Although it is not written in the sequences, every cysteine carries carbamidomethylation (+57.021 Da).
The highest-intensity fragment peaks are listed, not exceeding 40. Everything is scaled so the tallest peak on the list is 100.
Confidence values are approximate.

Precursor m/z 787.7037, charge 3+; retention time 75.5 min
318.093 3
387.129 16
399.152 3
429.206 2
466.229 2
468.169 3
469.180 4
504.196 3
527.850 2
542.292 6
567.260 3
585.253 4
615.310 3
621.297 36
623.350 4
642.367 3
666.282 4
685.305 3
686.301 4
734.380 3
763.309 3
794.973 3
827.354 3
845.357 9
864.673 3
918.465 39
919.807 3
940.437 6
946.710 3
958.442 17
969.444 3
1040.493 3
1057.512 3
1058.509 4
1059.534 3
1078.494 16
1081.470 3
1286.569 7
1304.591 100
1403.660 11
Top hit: DDSVSVQNIVPECPSIPYGER (highly likely)
Precursor mass error: -2.6 ppm
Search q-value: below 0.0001
Stretches of unproven order: D1-S3, V4-S5, V6-N8, P11-E12, P14-S15, P17-R21
What each peak is:
- b3, 318.093
- int PEC, 387.129
- b4-H2O, 399.152
- int SVQN, 429.206
- b5, 504.196
- b6-H2O, 585.253
- int PSIPYG, 615.310
- y5, 621.297
- y6, 734.380
- b8-H2O, 827.354
- b8, 845.357
- y8, 918.465
- b9-H2O, 940.437
- b9, 958.442
- b10-NH3, 1040.493
- b10, 1057.512
- b10 13C, 1058.509
- y9, 1078.494
- y11-H2O, 1286.569
- y11, 1304.591
- y12, 1403.660

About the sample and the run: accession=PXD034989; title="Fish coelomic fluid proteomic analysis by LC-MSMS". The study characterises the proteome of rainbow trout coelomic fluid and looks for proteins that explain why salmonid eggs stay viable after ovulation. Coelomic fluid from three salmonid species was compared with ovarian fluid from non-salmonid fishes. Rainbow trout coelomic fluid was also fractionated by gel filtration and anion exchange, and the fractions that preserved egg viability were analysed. Protein digestion was performed with trypsin. Which instrument? timsTOF Pro.